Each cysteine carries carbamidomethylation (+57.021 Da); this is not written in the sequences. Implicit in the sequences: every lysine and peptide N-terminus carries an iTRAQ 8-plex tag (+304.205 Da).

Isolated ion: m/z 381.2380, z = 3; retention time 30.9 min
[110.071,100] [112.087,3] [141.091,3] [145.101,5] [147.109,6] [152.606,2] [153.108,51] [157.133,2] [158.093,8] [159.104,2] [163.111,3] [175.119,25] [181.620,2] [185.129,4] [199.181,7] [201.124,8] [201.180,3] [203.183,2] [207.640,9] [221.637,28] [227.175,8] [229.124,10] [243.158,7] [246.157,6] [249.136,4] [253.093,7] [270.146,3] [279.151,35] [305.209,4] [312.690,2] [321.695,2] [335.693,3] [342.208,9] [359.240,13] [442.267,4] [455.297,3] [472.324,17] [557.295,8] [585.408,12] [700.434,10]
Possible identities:
1. HDLLLAR: near certain
Formula: C44[13C]7H88N15[15N]O13
Monoisotopic mass: 1140.6922 Da
Precursor mass error: -0.0 ppm
Matched intensity: 70%
Backbone bonds with an ion: 6 of 6
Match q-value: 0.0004
Assignments: y1 175.12, y2 246.16, y3 359.24, y4 472.32, y5 585.41, y6 700.43, b1 442.27, b1++ 221.64, b2 557.30, b2++ 279.15, b3++ 335.69, y1-NH3 158.09, y3-NH3 342.21, y4-NH3 455.30, b2-H2O++ 270.15, int LA-CO 157.13, int LA 185.13, int LL-CO 199.18, int LL 227.18, immonium H 110.07, immonium R-NH3 112.09

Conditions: Organism(s): Capra hircus. Recorded for this sample: strain: Anhui white goat; material: ovary; itraq mix: prepubertal and pubertal ovaries. Peptides were produced with trypsin as the protease. Note that the instrument was Q Exactive HF.